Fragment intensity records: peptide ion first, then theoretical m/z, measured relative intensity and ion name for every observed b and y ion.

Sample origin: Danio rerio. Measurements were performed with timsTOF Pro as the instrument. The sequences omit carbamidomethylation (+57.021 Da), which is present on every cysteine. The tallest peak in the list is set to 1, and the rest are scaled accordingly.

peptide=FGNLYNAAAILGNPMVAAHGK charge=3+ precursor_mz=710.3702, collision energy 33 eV
319.1401;0.54 "b3"
341.1932;0.63 "y3"
357.1918;0.05 "y7++"
405.7182;0.67 "y8++"
412.2303;0.30 "y4"
432.2242;0.10 "b4"
462.7396;0.24 "y9++"
483.2674;0.45 "y5"
491.2504;0.27 "y10++"
547.7924;0.33 "y11++"
582.3358;0.16 "y6"
595.2875;0.36 "b5"
604.3344;0.43 "y12++"
639.8530;0.23 "y13++"
675.3715;0.11 "y14++"
709.3304;0.25 "b6"
710.8901;0.28 "y15++"
713.3763;0.44 "y7"
767.9116;0.24 "y16++"
780.3675;0.21 "b7"
810.4291;1.00 "y8"
849.4432;0.27 "y17++"
851.4046;0.19 "b8"
905.9853;0.07 "y18++"
922.4418;0.44 "b9"
924.4720;0.23 "y9"
963.0067;0.33 "y19++"
963.4882;0.16 "b19++"
981.4935;0.72 "y10"
991.5175;0.28 "y20++"
1035.5258;0.11 "b10"
1094.5775;0.19 "y11"
1148.6099;0.05 "b11"
1207.6616;0.13 "y12"
1278.6987;0.33 "y13"
1319.6743;0.05 "b13"

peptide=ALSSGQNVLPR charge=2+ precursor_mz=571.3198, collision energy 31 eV
272.1605;0.41 "b3"
272.1717;0.45 "y2"
385.2558;0.80 "y3"
484.3242;0.22 "y4"
544.2725;0.15 "b6"
598.3671;1.00 "y5"
726.4257;0.49 "y6"
757.3839;0.21 "b8"
783.4471;0.47 "y7"
870.4680;0.42 "b9"
870.4792;0.58 "y8"
957.5112;0.77 "y9"

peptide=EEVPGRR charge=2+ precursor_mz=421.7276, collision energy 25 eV
259.0925;0.31 "b2"
331.2201;0.14 "y2"
358.1609;0.33 "b3"
388.2415;0.22 "y3"
455.2137;0.27 "b4"
485.2943;1.00 "y4"
584.3627;0.31 "y5"
668.3362;0.06 "b6"
713.4053;0.29 "y6"

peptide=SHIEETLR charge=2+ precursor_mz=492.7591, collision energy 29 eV
225.0982;1.00 "b2"
338.1823;0.98 "b3"
389.2507;0.36 "y3"
467.2249;0.34 "b4"
518.2933;0.66 "y4"
596.2675;0.11 "b5"
647.3359;0.53 "y5"
697.3151;0.31 "b6"
760.4199;0.17 "y6"
897.4789;0.21 "y7"

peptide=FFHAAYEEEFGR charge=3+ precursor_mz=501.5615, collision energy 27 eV
232.1404;1.00 "y2"
379.2088;0.39 "y3"
432.2030;0.68 "b3"
433.6952;0.60 "b7++"
503.2401;0.31 "b4"
508.2514;0.68 "y4"
574.2772;0.82 "b5"
604.7702;0.37 "y10++"
636.2720;0.10 "b10++"
637.2940;0.10 "y5"
678.3044;0.38 "y11++"
737.3406;0.50 "b6"
766.3366;0.13 "y6"
866.3832;0.49 "b7"
929.4000;0.25 "y7"
995.4258;0.37 "b8"
1000.4371;0.42 "y8"
1071.4741;0.20 "y9"

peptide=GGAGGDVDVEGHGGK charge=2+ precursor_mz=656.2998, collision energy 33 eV
398.2146;0.20 "y4"
415.1572;0.78 "b6"
455.2361;0.22 "y5"
514.2256;0.91 "b7"
584.2787;0.69 "y6"
683.3471;1.00 "y7"
728.3210;0.24 "b9"
798.3741;0.20 "y8"
897.4424;0.84 "y9"
1012.4694;0.62 "y10"
1069.4908;0.60 "y11"
1126.5123;0.24 "y12"

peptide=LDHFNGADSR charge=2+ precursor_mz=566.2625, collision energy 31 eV
229.1183;0.18 "b2"
262.1510;1.00 "y2"
366.1772;0.89 "b3"
377.1779;0.25 "y3"
448.2150;0.12 "y4"
505.2365;0.51 "y5"
513.2456;0.33 "b4"
619.2794;0.57 "y6"
627.2885;0.09 "b5"
684.3100;0.04 "b6"
755.3471;0.11 "b7"
766.3478;0.56 "y7"
870.3741;0.13 "b8"
903.4067;0.11 "y8"
957.4061;0.04 "b9"
1018.4337;0.18 "y9"